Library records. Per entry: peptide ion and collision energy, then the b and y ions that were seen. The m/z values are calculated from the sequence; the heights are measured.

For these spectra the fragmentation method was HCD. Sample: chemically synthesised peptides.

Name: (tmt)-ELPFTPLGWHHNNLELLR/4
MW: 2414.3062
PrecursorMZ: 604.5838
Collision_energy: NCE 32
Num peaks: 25
175.1190 6 y1
288.2030 2 y2
359.2128 9 b1
401.2871 5 y3
472.2969 79 b2
504.7829 10 y8^2
530.3297 7 y4
533.6232 36 y13^3
567.3057 3 y14^3
569.3496 6 b3
573.3123 20 y9^2
591.6405 1 b13^3
643.4138 4 y5
666.3520 6 y10^2
694.8627 41 y11^2
716.4180 63 b4
751.4048 26 y12^2
757.4567 4 y6
799.9312 100 y13^2
817.4657 23 b5
850.4550 11 y14^2
871.4996 12 y7
923.9892 2 y15^2
1008.5585 14 y8
1145.6174 5 y9

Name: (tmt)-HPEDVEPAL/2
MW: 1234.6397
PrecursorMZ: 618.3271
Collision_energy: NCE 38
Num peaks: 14
132.1019 5 y1
203.1390 19 y2
300.1918 75 y3
354.6794 100 b4^2
367.2291 98 b1
404.2136 22 b5^2
464.2819 1 b2
468.7349 18 b6^2
517.2612 10 b7^2
593.3245 10 b3
708.3514 68 b4
807.4199 27 b5
936.4624 53 b6
1104.5522 1 b8

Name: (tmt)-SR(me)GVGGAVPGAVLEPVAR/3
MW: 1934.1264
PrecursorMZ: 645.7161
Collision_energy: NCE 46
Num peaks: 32
175.1190 55 y1
221.6423 2 y4^2
244.1631 4 b2^2
246.1561 13 y2
272.6739 2 b3^2
317.2022 7 b1
342.7056 2 y6^2
345.2245 5 y3
350.7188 3 b5^2
379.2296 26 b6^2
392.2398 2 y7^2
414.7481 30 b7^2
442.2773 100 y4
456.2691 3 y9^2
464.2823 21 b8^2
487.3190 4 b2
512.8087 2 b9^2
541.3194 20 b10^2
571.3198 13 y5
576.8380 10 b11^2
626.3722 8 b12^2
684.4039 23 y6
700.4304 2 b5
757.4518 10 b6
783.4723 17 y7
828.4889 20 b7
854.5094 6 y8
911.5309 21 y9
927.5573 9 b8
1008.5837 19 y10
1081.6316 1 b10
1152.6687 2 b11

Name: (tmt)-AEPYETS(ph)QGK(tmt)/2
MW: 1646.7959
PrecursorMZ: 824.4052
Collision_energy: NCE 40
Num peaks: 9
301.2073 59 b1
376.2757 20 y1
430.2499 100 b2
433.2972 30 y2
527.3027 9 b3
561.3558 16 y3
690.3660 13 b4
819.4086 24 b5
920.4563 7 b6

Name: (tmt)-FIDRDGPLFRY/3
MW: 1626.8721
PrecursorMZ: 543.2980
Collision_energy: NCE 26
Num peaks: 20
182.0812 7 y1
338.1823 6 y2
348.1974 15 y5^2
376.7081 4 y6^2
377.2386 5 b1
381.2290 19 b4^2
438.7425 84 b5^2
467.2532 14 b6^2
485.2507 22 y3
490.3227 13 b2
512.2722 100 y8^2
515.7796 4 b7^2
572.3217 54 b8^2
598.3348 11 y4
605.3496 65 b3
626.3276 9 y10^2
645.8558 35 b9^2
695.3875 27 y5
752.4090 71 y6
867.4359 18 y7